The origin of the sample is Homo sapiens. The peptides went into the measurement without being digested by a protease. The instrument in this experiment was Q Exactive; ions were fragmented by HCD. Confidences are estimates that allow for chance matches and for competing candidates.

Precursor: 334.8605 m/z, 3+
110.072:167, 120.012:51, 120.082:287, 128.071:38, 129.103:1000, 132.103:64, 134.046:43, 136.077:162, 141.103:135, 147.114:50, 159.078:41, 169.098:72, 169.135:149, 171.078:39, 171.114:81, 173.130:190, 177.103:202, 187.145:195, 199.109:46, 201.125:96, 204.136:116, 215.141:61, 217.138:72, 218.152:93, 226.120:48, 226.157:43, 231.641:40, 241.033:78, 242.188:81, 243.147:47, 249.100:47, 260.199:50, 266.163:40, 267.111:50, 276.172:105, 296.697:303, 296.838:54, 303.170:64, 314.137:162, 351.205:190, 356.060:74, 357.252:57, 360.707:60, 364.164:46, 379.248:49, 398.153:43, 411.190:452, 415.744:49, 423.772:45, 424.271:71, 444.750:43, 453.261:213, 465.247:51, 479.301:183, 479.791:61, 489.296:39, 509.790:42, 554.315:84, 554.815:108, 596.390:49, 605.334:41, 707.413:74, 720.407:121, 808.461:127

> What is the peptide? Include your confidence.
PPTDLKFKG
Confidence: near certain, 99%

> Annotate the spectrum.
[(204.136, "y2"), (351.205, "y3"), (479.301, "y4"), (296.697, "y5++"), (707.413, "y6"), (808.461, "y7"), (453.261, "y8++"), (411.190, "b4"), (231.641, "y4-NH3++"), (444.750, "y8-NH3++"), (177.103, "b2-H2O"), (314.137, "internal-PTD"), (120.082, "Imm-F")]

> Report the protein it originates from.
Vesicle-associated membrane protein-associated protein A (VAPA, Q9P0L0), residues 19 to 27.

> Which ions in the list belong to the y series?
y2, y3, y4, y5, y6, y7 and y8.

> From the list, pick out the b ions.
b4.